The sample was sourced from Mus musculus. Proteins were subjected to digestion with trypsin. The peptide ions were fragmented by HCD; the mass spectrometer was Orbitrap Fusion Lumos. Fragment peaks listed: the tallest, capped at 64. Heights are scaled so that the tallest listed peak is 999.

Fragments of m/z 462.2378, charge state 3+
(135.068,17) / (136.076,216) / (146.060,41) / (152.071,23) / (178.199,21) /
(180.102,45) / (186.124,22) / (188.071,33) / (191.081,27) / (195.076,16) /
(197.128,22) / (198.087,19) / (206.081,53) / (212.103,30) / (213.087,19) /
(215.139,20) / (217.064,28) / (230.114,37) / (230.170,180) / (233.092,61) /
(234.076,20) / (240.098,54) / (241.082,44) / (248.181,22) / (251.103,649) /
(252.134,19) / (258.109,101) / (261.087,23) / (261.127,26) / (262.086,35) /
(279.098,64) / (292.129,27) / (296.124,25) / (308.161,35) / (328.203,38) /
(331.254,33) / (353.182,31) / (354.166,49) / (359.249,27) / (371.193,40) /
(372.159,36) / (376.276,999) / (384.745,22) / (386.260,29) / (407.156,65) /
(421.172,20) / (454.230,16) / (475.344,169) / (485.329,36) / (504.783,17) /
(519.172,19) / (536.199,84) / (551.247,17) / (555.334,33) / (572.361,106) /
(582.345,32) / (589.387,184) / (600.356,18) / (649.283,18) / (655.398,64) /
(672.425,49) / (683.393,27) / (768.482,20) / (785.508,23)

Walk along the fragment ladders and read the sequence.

In neutral form, the 3+ precursor at m/z 462.2378 has a mass of 1383.692 Da.

y-ion series, C-terminus onward, starting at 19.018 (water plus a proton):
y1 376.276: +357.258 = K(+229.16)
y2 475.344: +99.068 = V
y3 589.387: +114.043 = N
Spacing between the final y ion and MH+: 795.31 = a gap that this step does not resolve

Start at 1.007 (a proton) and follow the b series from the N-terminus:
b2 279.098: +278.091 = a gap that could be D + Y, or F + M, or M + M(+15.99)
b3 407.156: +128.058 = Q
b4 536.199: +129.043 = E
b5 649.283: +113.084 = L/I

Joining the ladders at b 649.283 and y 589.387: 147.04 = M(+15.99)

What the steps support is [278.091]QELM[Oxidation]NVK[TMT6plex]; they leave the rest open. L = Leu or Ile.

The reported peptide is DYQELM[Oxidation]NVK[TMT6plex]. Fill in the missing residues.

DY weighs 278.090, for the gap of 278.091.
The peptide's calculated mass is 1383.691 Da.

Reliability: 99%
Assigned peaks: {"136.076": "immonium Y", "230.114": "internal QE-CO", "230.170": "tag ion", "240.098": "internal QE-H2O", "251.103": "a2", "258.109": "internal QE", "261.087": "b2-H2O", "261.127": "internal LM[Oxidation]", "262.086": "internal M[Oxidation]N", "279.098": "b2", "292.129": "internal YQ", "353.182": "internal QEL-H2O", "359.249": "y1-NH3", "371.193": "internal QEL", "376.276": "y1", "407.156": "b3", "421.172": "internal YQE", "475.344": "y2", "519.172": "b4-NH3", "536.199": "b4", "572.361": "y3-NH3", "589.387": "y3", "649.283": "b5", "672.425": "y4-CH4SO", "785.508": "y5-CH4SO"}